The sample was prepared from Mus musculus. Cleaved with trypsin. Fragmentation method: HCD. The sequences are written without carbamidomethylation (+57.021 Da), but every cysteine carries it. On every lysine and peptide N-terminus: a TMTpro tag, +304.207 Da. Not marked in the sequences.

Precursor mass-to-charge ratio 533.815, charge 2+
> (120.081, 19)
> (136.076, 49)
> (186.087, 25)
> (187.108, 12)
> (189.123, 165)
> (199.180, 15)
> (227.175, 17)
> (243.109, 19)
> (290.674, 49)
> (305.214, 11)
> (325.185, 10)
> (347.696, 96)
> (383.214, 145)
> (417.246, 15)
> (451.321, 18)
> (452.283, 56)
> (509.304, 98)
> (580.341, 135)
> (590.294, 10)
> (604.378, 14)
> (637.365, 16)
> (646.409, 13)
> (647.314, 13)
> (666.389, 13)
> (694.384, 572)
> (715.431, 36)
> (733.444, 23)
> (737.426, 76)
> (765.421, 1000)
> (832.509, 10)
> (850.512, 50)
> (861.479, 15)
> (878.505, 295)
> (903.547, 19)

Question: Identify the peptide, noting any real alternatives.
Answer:
1. FGANAILG (very strong)

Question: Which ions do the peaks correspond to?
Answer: {"y(2)": 189.123, "b(1)": 452.283, "b(2)": 509.304, "b(3)": 580.341, "b(4)": 694.384, "b(5)": 765.421, "b(6)": 878.505, "b(6)-NH3": 861.479, "a(4)": 666.389, "a(5)": 737.426, "a(6)": 850.512, "int AN": 186.087, "int IL-CO": 199.180, "int IL": 227.175, "int GAN": 243.109, "immonium F": 120.081, "intact tag": 305.214}

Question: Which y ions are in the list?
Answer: y2.

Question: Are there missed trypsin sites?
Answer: No, none.